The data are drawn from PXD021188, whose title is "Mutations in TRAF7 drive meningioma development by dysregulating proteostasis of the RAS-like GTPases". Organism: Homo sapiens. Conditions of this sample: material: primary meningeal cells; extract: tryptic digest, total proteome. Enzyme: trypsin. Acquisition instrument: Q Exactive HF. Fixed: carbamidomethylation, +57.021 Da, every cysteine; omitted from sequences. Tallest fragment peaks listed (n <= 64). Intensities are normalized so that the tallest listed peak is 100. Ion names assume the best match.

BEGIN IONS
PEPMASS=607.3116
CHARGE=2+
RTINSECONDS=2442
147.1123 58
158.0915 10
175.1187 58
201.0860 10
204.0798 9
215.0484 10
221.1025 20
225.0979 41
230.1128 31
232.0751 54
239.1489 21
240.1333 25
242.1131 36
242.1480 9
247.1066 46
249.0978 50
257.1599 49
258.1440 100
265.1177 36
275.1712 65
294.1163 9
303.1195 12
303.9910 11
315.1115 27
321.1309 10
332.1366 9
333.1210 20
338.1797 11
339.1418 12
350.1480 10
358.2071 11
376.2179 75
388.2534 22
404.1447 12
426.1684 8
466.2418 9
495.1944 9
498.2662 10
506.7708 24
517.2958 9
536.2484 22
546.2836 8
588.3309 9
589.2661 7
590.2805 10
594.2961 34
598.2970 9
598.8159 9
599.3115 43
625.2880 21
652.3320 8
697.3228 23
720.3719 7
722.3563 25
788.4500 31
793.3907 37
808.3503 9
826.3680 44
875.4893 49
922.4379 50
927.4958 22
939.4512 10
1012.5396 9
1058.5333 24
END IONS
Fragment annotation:
147.1123	y1
275.1712	y2
388.2534	y3
517.2958	y4
588.3309	y5
788.4500	y7
875.4893	y8
1012.5396	y9
506.7708	y9++
339.1418	b3
426.1684	b4
697.3228	b7
826.3680	b8
939.4512	b9
257.1599	y2-H2O
258.1440	y2-NH3
498.2662	y9-NH3++
321.1309	b3-H2O
495.1944	b5-H2O
808.3503	b8-H2O
598.2970	p-H2O++
Best match: NSHSSIAEIQK
Confidence in the match: high, 99%
Other contenders: none
Modifications: none | Chemical formula: C50H84N16O19 | Monoisotopic mass: 1212.6099 Da | Mass error: -1.0 ppm | Explained intensity: 36% | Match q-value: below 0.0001 | Protein match: Vacuolar protein sorting-associated protein 37A (VPS37A, Q8NEZ2) | Location: 38-48 | Protein's organism: Homo sapiens | Stretches of unproven order: N1-S2, S5-I6